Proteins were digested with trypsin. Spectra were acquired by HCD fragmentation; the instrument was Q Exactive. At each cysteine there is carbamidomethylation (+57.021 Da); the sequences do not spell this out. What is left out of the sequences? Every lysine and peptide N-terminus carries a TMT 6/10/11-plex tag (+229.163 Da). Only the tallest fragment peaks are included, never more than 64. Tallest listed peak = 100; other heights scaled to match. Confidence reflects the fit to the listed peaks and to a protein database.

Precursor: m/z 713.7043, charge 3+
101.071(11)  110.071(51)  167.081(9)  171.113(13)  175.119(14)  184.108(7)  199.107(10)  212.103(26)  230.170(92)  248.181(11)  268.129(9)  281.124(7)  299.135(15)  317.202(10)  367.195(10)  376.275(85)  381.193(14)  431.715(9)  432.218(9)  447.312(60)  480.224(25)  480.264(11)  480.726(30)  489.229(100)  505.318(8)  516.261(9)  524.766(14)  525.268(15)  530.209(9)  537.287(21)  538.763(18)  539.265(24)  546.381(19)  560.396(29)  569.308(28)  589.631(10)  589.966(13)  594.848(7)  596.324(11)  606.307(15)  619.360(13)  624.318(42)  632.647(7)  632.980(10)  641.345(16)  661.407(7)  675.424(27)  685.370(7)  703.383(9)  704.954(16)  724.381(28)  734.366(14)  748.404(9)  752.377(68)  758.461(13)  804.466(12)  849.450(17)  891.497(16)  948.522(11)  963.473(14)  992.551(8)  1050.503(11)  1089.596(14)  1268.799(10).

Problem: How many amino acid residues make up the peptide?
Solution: Number of residues: 16.

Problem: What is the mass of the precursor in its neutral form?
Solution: Evaluating 3 × (m/z − 1.00728) gives 2138.091 Da.

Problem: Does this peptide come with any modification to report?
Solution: No.

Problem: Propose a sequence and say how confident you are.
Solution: SYGSQPNSPTSEDLAK - 99%

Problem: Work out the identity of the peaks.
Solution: 376.28 [y1], 447.31 [y2], 560.40 [y3], 675.42 [y4], 804.47 [y5], 891.50 [y6], 992.55 [y7], 1089.60 [y8], 317.20 [b1], 480.26 [b2], 537.29 [b3], 624.32 [b4], 752.38 [b5], 963.47 [b7], 1050.50 [b8], 606.31 [b4-H2O], 734.37 [b5-H2O], 596.32 [a4], 724.38 [a5], 281.12 [internal-PNS-H2O], 299.14 [internal-PNS], 530.21 [internal-PTSED], 101.07 [Imm-Q], 230.17 [whole tag]

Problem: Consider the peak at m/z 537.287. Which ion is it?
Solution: mz=537.287; ion=b3; description=the first 3 residues (SYG), charge 1+